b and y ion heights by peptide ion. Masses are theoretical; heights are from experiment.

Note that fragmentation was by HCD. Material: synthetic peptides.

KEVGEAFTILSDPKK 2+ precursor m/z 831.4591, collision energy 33
147.113/8 y1 | 258.145/11 b2 |
275.208/12 y2 | 357.213/13 b3 |
372.261/100 y3 | 414.235/2 b4 |
487.287/5 y4 | 543.277/9 b5 |
574.320/10 y5 | 614.314/9 b6 |
653.356/1 y12^2 | 687.404/12 y6 |
702.890/2 y13^2 | 758.406/1 b14^2 |
761.383/7 b7 | 767.412/4 y14^2 |
800.488/5 y7 | 862.430/7 b8 |
901.535/11 y8 | 975.515/7 b9 |
1048.604/10 y9 | 1088.599/4 b10 |
1119.641/12 y10 | 1175.631/1 b11 |
1248.683/3 y11 | 1290.658/12 b12 |
1305.705/14 y12 | 1404.773/9 y13 |
1515.805/1 b14 | 1533.816/2 y14

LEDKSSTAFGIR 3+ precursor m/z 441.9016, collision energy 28
173.116/1 y3^2 | 175.119/14 y1 |
243.134/21 b2 | 246.650/19 y4^2 |
282.169/2 y5^2 | 288.203/7 y2 |
330.664/1 b6^2 | 332.692/1 y6^2 |
345.224/82 y3 | 358.161/1 b3 |
381.187/4 b7^2 | 416.706/1 b8^2 |
483.772/15 y9^2 | 486.256/3 b4 |
490.240/1 b9^2 | 492.293/100 y4 |
541.285/33 y10^2 | 563.330/41 y5 |
573.288/3 b5 | 575.293/1 b11^2 |
605.807/31 y11^2 | 660.320/3 b6 |
664.378/10 y6 | 751.410/14 y7 |
761.368/8 b7 | 832.405/11 b8 |
838.442/30 y8 | 966.537/1 y9

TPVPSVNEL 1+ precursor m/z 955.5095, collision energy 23
298.176/2 b3 | 375.187/1 y3 |
395.229/2 b4 | 482.261/3 b5 |
561.288/1 y5 | 581.329/15 b6 |
658.341/100 y6 | 695.372/7 b7 |
757.409/10 y7 | 824.415/14 b8 |
854.462/3 y8

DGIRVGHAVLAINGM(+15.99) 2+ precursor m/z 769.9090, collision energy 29
166.053/33 y1 | 223.075/28 y2 |
337.118/33 y3 | 368.198/12 b7^2 |
403.717/20 b8^2 | 450.202/11 y4 |
453.251/37 b9^2 | 509.793/65 b10^2 |
521.239/19 y5 | 545.312/100 b11^2 |
601.854/17 b12^2 | 634.323/12 y6 |
658.875/19 b13^2 | 687.386/13 b14^2 |
735.390/13 b7 | 905.495/30 b9 |
1018.579/35 b10 | 1089.616/30 b11 |
1202.700/25 b12 | 1316.743/7 b13

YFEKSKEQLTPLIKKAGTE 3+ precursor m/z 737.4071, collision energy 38
148.060/32 y1 | 249.108/7 y2 |
311.139/68 b2 | 430.266/12 y8^2 |
440.182/17 b3 | 478.792/44 y9^2 |
505.262/100 y5 | 568.277/7 b4 |
633.357/81 y6 | 655.309/13 b5 |
714.409/10 y13^2 | 746.441/50 y7 |
783.404/5 b6 | 859.525/17 y8 |
956.578/50 y9 | 1040.505/5 b8 |
1057.625/8 y10 | 1153.589/5 b9

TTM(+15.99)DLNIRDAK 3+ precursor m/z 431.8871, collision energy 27
147.113/47 y1 | 203.103/30 b2 |
218.150/80 y2 | 415.248/23 y7^2 |
472.762/37 y8^2 | 546.279/100 y9^2 |
596.803/50 y10^2 | 602.362/7 y5 |
716.405/23 y6 | 829.489/6 y7 |
944.516/11 y8

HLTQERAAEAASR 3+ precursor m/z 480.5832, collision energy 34
175.119/6 y1 | 251.150/24 b2 |
262.151/1 y2 | 333.188/1 y3 |
352.198/1 b3 | 383.204/1 b6^2 |
404.225/6 y4 | 416.225/6 y8^2 |
518.762/2 b9^2 | 533.268/3 y5 |
544.776/5 y10^2 | 554.281/3 b10^2 |
589.799/2 b11^2 | 595.300/100 y11^2 |
604.305/3 y6 | 609.299/1 b5 |
651.842/75 y12^2 | 675.342/5 y7

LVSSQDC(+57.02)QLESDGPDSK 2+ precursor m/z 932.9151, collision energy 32
213.160/55 b2 | 234.145/31 y2 |
300.192/20 b3 | 446.225/16 y4 |
503.246/100 y5 | 618.264/39 y11^2 |
618.273/39 y6 | 705.305/82 y7 |
834.348/63 y8 | 947.432/52 y9 |
1075.490/17 y10 | 1235.521/29 y11 |
1350.548/38 y12 | 1652.670/23 y15

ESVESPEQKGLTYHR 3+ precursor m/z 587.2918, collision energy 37
175.119/32 y1 | 217.082/16 b2 |
238.124/2 y3^2 | 312.178/12 y2 |
316.150/3 b3 | 437.748/2 y7^2 |
475.241/16 y3 | 501.778/10 y8^2 |
566.299/6 y9^2 | 576.289/38 y4 |
614.825/74 y10^2 | 658.341/49 y11^2 |
689.373/18 y5 | 722.863/15 y12^2 |
746.394/100 y6 | 772.397/6 y13^2 |
874.489/46 y7 | 1002.548/31 y8 |
1131.591/15 y9 | 1228.643/10 y10

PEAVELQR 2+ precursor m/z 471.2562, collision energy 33
175.119/23 y1 | 227.103/53 b2 |
298.140/27 b3 | 303.178/6 y2 |
397.208/5 b4 | 416.262/16 y3 |
545.304/30 y4 | 644.373/30 y5 |
715.410/100 y6 | 844.452/67 y7